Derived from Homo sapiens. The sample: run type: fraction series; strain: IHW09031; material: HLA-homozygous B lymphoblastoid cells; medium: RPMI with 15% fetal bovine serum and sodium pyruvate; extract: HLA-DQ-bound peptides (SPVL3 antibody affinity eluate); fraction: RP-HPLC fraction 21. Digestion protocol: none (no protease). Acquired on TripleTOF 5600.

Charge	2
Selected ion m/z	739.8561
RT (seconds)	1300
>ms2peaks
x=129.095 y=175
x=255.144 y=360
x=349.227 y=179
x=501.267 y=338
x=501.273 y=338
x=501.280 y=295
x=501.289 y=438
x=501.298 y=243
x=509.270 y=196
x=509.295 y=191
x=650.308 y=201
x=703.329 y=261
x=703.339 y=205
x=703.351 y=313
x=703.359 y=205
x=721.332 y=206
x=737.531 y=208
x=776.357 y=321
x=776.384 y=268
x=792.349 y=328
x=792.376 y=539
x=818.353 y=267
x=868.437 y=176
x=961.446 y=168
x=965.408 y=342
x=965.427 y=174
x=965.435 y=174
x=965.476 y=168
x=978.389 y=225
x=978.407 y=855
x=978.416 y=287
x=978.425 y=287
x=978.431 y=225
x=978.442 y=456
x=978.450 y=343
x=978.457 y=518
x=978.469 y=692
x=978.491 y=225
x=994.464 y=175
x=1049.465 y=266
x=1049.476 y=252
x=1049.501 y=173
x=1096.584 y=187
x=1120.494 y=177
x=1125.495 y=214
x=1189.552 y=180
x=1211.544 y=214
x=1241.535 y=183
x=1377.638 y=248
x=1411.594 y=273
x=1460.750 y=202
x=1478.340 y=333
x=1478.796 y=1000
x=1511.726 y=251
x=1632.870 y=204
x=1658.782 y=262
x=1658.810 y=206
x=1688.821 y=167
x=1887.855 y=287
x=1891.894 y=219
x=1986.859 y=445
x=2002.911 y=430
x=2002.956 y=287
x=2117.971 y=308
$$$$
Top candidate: [Gln->pyro-Glu]-QFVRFDSDAASPR (0.90)
Elemental formula: C65H95N19O21 | Theoretical neutral mass: 1477.6950 Da | Precursor error: +1.8 ppm | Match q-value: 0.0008 | Observed mass: 1477.698 Da
Interpreted peaks: 255.144 = y(2)-NH3, 501.280 = y(5), 776.384 = b(6), 818.353 = y(8), 1049.465 = b(9), 978.431 = b(8), 703.339 = y(7), 1189.552 = b(11)-H2O, 1120.494 = b(10), 965.435 = y(9)